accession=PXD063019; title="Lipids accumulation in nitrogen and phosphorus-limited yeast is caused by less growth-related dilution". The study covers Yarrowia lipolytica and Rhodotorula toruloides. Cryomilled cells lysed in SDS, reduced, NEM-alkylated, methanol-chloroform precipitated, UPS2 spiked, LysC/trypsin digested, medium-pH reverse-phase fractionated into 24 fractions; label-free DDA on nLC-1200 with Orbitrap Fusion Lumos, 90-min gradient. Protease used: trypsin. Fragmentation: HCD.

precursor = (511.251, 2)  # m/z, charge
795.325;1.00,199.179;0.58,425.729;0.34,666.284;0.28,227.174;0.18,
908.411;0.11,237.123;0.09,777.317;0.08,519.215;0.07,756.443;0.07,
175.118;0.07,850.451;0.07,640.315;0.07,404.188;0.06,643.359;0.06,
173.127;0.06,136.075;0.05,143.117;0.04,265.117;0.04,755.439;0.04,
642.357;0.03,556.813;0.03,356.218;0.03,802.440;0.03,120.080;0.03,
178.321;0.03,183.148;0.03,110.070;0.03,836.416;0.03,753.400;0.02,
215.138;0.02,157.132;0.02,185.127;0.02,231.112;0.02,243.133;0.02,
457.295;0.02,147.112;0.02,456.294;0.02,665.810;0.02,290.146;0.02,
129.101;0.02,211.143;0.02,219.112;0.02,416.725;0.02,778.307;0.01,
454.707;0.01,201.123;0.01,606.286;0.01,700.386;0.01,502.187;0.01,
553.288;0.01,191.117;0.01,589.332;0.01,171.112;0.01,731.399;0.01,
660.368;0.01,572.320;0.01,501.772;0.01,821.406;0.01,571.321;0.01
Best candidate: LIEFDNDR
Confidence: 98%
Intensity explained: 63%
Bond coverage: 7 of 7
Neutral mass: 1020.487 Da
Residues the ladder does not order: none
Fragment ions:
y1: 175.118
y2: 290.146
y3: 404.188
y4: 519.215
y5: 666.284
y6: 795.325
y7: 908.411
y7++: 454.707
b2: 227.174
b3: 356.218
y4-NH3: 502.187
y6-H2O: 777.317
a2: 199.179
int. IE-CO: 215.138
int. IE: 243.133
imm F: 120.080
Likely co-fragmented peptide: TYIADAPLR (2+), giving b2 265.117, y4 456.294, y5 571.321, y6 642.357, y7 755.439